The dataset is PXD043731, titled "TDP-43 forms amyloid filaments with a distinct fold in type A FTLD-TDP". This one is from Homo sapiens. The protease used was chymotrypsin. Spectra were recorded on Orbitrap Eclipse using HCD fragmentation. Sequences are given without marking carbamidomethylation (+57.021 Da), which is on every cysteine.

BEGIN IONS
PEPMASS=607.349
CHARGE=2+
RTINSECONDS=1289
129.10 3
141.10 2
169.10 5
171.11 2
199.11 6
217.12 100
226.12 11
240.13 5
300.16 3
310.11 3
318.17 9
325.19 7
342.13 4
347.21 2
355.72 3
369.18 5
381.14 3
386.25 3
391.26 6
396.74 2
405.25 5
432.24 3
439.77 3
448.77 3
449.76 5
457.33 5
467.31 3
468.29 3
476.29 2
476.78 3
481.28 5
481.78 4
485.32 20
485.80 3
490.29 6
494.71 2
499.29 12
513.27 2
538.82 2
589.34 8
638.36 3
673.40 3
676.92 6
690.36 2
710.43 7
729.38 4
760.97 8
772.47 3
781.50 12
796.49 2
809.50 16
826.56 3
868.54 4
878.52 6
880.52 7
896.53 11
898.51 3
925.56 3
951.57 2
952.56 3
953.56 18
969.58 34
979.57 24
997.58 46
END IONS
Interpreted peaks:
m/z 217.12: y2
m/z 318.17: y3
m/z 729.38: y7
m/z 386.25: b3
m/z 485.32: b4
m/z 710.43: b6
m/z 355.72: b6 2+
m/z 809.50: b7
m/z 405.25: b7 2+
m/z 896.53: b8
m/z 448.77: b8 2+
m/z 997.58: b9
m/z 499.29: b9 2+
m/z 199.11: y2-H2O
m/z 300.16: y3-H2O
m/z 467.31: b4-H2O
m/z 347.21: b6-NH3 2+
m/z 396.74: b7-NH3 2+
m/z 878.52: b8-H2O
m/z 439.77: b8-H2O 2+
m/z 979.57: b9-H2O
m/z 490.29: b9-H2O 2+
m/z 538.82: b10-H2O 2+
m/z 457.33: a4
m/z 781.50: a7
m/z 868.54: a8
m/z 969.58: a9
m/z 226.12: PQ internal
m/z 325.19: VPQ internal
m/z 513.27: PQVST internal
Interpretation: TRKVPQVSTPT, probability 0.99
Share of listed intensity explained: 72%; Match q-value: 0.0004; From protein: Albumin (ALB, P02769); Location: 435-445; Observed mass: 1212.683 Da; Stretches of unproven order: T1-K3, P5-Q6, P10-T11